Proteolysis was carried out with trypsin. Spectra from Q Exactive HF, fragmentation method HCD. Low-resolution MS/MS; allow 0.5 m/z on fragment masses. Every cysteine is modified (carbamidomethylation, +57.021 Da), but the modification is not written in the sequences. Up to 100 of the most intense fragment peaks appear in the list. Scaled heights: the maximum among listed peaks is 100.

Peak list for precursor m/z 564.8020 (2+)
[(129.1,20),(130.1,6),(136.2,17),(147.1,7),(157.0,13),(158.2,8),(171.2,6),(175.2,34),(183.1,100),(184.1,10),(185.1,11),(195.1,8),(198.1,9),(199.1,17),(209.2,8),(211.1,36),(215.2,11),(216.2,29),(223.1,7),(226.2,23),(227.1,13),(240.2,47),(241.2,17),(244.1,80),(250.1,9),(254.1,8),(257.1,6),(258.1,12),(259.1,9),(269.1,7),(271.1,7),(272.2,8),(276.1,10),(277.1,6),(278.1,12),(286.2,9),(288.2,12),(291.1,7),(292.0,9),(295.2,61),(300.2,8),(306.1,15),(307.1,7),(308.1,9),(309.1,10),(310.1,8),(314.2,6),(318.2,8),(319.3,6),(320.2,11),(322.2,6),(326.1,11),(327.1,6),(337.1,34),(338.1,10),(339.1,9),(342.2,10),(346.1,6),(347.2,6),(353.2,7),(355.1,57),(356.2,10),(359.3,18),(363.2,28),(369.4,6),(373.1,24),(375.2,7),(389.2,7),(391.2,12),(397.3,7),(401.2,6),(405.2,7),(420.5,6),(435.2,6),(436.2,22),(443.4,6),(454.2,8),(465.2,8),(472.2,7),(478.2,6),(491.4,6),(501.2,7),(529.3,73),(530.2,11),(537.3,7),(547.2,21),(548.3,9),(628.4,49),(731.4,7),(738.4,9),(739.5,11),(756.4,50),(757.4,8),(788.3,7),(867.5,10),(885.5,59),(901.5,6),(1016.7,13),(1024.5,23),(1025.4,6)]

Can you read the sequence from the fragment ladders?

Converting the precursor at m/z 564.8020 (2+) to neutral mass gives 1127.589 Da.

y series, read from the C-terminus, beginning at water plus a proton (19.018):
y1 175.2: +156.2 = R
y2 288.2: +113.0 = L/I
y3 359.3: +71.1 = A
y4 472.2: +112.9 = L/I
y5 529.3: +57.1 = G
y6 628.4: +99.1 = V
y7 756.4: +128.0 = K/Q
y8 885.5: +129.1 = E
What remains between the final y ion and the whole peptide (MH+)? 243.1 = maybe D + K/Q, or E + N, or G + W, or R + S; order not shown

Start at 1.007 (a proton) and follow the b series from the N-terminus:
b2 244.1: +243.1 = maybe D + K/Q, or E + N, or G + W, or R + S; order not shown
b3 373.1: +129.0 = E
b4 501.2: +128.1 = K/Q

Partial sequence: (243.1 Da)E(K/Q)VGLALR. L is written for L/I.

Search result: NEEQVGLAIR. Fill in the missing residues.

The gap of 243.1 is NE, calculated 243.086.
Total: 1127.593 Da calculated, 1127.589 Da from the precursor.

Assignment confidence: 99%
Peak labels:
175.2	y1
288.2	y2
359.3	y3
472.2	y4
529.3	y5
628.4	y6
756.4	y7
885.5	y8
443.4	y8^2+
244.1	b2
373.1	b3
501.2	b4
157.0	y1-18
271.1	y2-17
342.2	y3-17
454.2	y4-18
739.5	y7-17
867.5	y8-18
226.2	b2-18
355.1	b3-18
216.2	a2
530.2	y5 13C
757.4	y7 13C